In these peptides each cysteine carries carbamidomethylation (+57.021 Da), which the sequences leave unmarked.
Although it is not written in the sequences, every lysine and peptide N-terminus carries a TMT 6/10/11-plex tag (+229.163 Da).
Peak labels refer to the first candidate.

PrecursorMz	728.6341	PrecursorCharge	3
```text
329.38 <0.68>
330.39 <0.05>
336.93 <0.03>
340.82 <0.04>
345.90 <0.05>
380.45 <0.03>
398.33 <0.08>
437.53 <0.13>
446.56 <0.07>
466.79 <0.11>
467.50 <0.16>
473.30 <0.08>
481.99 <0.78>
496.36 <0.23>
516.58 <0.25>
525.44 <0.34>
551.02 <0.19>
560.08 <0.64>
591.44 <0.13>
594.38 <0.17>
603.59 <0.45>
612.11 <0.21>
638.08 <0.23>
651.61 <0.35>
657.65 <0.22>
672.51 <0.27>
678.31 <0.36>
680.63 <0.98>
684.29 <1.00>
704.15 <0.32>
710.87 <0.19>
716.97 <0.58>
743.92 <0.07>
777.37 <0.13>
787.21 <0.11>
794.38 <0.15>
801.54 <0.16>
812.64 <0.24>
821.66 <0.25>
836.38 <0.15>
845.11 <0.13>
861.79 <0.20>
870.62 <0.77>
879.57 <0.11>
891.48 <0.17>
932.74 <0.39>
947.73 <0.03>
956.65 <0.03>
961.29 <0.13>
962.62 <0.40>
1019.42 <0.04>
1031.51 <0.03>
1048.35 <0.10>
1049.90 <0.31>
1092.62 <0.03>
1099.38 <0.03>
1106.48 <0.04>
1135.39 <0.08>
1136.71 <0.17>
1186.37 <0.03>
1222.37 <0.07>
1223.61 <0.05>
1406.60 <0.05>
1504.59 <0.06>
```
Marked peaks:
329.38 y3+
496.36 y4+
680.63 y6+
340.82 y6++
794.38 y7+
612.11 y11++
591.44 b3+
345.90 b4++
891.48 b6+
446.56 b6++
962.62 b7+
1136.71 b9+
801.54 b13++
845.11 b14++
398.33 y4-H3PO4+
1031.51 y9-NH3+
672.51 b4-H2O+
560.08 b9-H2O++
603.59 b10-H2O++
743.92 b12-H2O++
879.57 b15-H3PO4++
956.65 b17-H3PO4++
704.15 b12-H3PO4++ or y13++
777.37 y7-NH3+ or b5+
Putative peptide: METVSNASSSS(+79.97)NPSS(+79.97)PGR 80%; or METVSNASSS(+79.97)SNPSS(+79.97)PGR 10%; or METVSNASSSS(+79.97)NPS(+79.97)SPGR 5%
The doubt is over which residue is modified.
Protein: Sister chromatid cohesion protein PDS5 homolog B (PDS5B, Q9NTI5)
Precursor neutral mass: 2182.880 Da

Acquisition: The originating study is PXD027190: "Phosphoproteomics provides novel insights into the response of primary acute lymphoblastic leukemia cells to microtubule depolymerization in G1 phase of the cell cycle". Sample origin: Homo sapiens. The sample: strain: ALL-5 primary acute lymphoblastic leukemia cells; material: cells (G1 phase, elutriated); health: acute lymphoblastic leukemia; medium: Iscove's Modified Dulbecco's Medium with supplements; extract: phosphopeptide enriched (TiO2 and Fe-NTA). The proteins were cleaved with trypsin. The mass spectrometer was Orbitrap Fusion Lumos. Fragments were measured at unit resolution, so match them within 0.5 m/z.